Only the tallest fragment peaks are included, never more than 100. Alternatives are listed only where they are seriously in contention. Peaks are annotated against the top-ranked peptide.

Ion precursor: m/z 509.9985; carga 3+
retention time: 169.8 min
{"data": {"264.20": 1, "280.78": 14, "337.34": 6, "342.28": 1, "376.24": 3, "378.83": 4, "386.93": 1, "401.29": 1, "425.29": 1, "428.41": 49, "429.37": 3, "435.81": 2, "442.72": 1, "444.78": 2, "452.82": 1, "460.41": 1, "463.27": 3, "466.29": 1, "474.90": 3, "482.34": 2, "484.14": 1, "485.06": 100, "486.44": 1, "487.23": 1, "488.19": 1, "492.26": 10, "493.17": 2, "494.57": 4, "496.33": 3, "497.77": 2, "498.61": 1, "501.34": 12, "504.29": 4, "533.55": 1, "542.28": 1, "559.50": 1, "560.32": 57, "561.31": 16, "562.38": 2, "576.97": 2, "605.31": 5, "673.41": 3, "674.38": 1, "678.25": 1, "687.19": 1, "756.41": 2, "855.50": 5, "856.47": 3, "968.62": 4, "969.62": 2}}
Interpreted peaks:
* 280.78 = y3²⁺
* 337.34 = y4²⁺
* 376.24 = y1
* 378.83 = b6²⁺
* 428.41 = b7²⁺
* 463.27 = y2
* 485.06 = b8²⁺
* 560.32 = y3
* 561.31 = y3 isotope
* 673.41 = y4
* 674.38 = y4 isotope
* 756.41 = b6
* 855.50 = b7
* 856.47 = b7 isotope
* 968.62 = b8
* 969.62 = b8 isotope
Leading candidate: [TMT6plex]-GATAILVLPSK[TMT6plex]
Reliability: secure, 99%
Explained intensity: 77%; Cleavages seen: 5 of 10; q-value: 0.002; Protein: Long-chain fatty acid transport protein 5 (Slc27a5, Q9ES38); Position in protein: 173-183; Precursor neutral mass: 1526.974 Da; Order not fixed by the main ion series: G1-L6

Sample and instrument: The biological material was derived from Rattus norvegicus. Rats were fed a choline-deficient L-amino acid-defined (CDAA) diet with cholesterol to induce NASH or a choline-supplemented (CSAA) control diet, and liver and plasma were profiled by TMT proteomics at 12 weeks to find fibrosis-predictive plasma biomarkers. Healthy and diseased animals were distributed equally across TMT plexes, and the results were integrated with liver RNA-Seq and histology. Recorded for this sample: strain: Han Wistar (RjHan:WI); time: 12 weeks on diet; diet: CDAA and CSAA animals mixed in one TMT plex. Digestion was done with trypsin. Recorded with CID fragmentation (instrument: Orbitrap Fusion Lumos). MS2 resolution: low (0.5 m/z tolerance).